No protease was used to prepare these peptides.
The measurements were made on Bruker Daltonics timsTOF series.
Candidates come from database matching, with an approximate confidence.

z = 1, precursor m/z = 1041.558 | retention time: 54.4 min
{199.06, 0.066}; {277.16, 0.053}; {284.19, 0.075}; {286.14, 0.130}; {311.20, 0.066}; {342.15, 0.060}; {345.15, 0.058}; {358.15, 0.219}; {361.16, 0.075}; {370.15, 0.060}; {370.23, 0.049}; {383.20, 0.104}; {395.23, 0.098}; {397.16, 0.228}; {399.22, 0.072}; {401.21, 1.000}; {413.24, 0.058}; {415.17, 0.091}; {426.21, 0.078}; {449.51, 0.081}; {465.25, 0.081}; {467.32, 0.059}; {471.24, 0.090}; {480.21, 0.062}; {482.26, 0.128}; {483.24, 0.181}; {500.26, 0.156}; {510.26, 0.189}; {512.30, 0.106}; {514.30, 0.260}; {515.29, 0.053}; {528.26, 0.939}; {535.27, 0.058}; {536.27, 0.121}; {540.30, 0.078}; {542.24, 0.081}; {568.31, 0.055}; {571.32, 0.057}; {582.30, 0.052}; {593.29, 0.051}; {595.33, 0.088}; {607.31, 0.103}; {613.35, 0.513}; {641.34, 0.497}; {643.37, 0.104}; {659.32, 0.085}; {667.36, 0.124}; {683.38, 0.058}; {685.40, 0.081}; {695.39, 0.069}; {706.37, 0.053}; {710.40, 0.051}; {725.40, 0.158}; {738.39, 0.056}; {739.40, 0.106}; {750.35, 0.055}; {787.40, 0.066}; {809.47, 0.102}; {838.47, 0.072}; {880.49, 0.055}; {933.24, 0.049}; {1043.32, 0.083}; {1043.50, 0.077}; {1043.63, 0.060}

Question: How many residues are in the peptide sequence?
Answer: Its length is 9 residues.

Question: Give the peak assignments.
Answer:
m/z 401.21: y(3)
m/z 514.30: y(4)
m/z 571.32: y(5)
m/z 358.15: b(3)
m/z 471.24: b(4)
m/z 528.26: b(5)
m/z 641.34: b(6)
m/z 738.39: b(7)
m/z 383.20: y(3)-H2O
m/z 510.26: b(5)-H2O
m/z 500.26: a(5)
m/z 613.35: a(6)
m/z 710.40: a(7)
m/z 284.19: internal LGL
m/z 286.14: internal DLG
m/z 399.22: internal DLGL
m/z 415.17: internal EDLG
m/z 515.29: y(4) M+1

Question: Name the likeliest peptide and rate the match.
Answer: IEDLGLPVW (0.99)

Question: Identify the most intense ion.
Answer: m/z 401.21 represents y(3), namely the last 3 residues (PVW), charge 1+.